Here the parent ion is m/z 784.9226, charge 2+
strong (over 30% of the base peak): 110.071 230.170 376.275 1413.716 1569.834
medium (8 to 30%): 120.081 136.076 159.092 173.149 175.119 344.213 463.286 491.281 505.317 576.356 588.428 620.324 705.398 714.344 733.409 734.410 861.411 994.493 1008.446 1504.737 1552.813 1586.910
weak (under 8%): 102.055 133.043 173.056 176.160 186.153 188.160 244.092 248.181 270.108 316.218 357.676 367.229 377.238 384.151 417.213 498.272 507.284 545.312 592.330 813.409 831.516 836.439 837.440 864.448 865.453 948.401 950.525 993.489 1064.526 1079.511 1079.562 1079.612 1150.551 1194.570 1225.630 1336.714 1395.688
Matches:
1) [TMT6plex]-NFELMEAEK[TMT6plex] (prob. 99%)
Explained intensity: 43%; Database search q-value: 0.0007; Protein: Erlin-1 (ERLIN1, O75477); Residues: 184-192; Observed mass: 1567.831 Da; Residues the ladder does not order: none
Assignments:
102.055 immonium E
120.081 immonium F
230.170 intact tag
316.218 a1
344.213 b1
376.275 y1
463.286 a2
491.281 b2
505.317 y2
576.356 y3
592.330 a3
620.324 b3
705.398 y4
733.409 b4
836.439 y5
864.448 b5
993.489 b6
1064.526 b7
1225.630 y8

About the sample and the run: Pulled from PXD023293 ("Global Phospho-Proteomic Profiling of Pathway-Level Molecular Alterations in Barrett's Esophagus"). The analysed material came from Homo sapiens. Sample conditions: material: esophageal biopsy; multiplexed: Barrett's esophagus, paired adjacent normal and non-Barrett's control biopsies. Digestion: trypsin. Run on Q Exactive HF-X. Processing: isotope clusters collapsed and converted to charge 1; other peaks left as measured.